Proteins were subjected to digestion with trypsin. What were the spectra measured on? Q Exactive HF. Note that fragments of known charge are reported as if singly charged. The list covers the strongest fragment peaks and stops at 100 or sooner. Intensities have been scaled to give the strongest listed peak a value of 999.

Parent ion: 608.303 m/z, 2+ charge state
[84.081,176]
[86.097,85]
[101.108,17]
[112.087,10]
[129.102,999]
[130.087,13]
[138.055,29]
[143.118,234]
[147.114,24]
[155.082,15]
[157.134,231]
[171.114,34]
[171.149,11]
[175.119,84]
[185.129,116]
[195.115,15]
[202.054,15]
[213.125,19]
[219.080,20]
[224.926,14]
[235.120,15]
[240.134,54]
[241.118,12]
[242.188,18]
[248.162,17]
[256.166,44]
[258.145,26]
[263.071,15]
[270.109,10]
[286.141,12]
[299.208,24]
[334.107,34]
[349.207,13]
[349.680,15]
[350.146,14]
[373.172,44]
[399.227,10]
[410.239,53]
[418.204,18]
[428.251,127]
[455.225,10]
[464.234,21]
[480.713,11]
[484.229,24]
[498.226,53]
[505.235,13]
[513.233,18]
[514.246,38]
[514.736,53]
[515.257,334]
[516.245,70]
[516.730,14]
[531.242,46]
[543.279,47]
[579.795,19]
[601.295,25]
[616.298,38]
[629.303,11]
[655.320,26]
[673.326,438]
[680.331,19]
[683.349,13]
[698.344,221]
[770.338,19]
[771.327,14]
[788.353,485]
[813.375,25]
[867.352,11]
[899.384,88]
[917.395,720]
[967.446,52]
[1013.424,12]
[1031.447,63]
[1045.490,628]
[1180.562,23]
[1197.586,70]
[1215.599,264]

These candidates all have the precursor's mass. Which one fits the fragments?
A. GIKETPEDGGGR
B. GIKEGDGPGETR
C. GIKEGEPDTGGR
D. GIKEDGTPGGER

The answer is D.

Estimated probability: 0.99
Fragment annotation: 84.081 -> imm. K-NH3 | 86.097 -> imm. L/I | 101.108 -> imm. K | 112.087 -> imm. R-NH3 | 143.118 -> a2 | 155.082 -> int PG | 171.114 -> b2 | 175.119 -> y1 | 240.134 -> int KE-H2O | 242.188 -> int IK | 258.145 -> int KE | 299.208 -> b3 | 373.172 -> int KED | 410.239 -> b4-H2O | 418.204 -> y4 | 428.251 -> b4 | 498.226 -> y5-NH3 | 514.246 -> y10-H2O++ | 514.736 -> y10-NH3++ | 515.257 -> y5 | 543.279 -> b5 | 579.795 -> y11++ | 655.320 -> y7-H2O | 673.326 -> y7 | 770.338 -> y8-H2O | 771.327 -> y8-NH3 | 788.353 -> y8 | 899.384 -> y9-H2O | 917.395 -> y9 | 1045.490 -> y10 | 1215.599 -> parent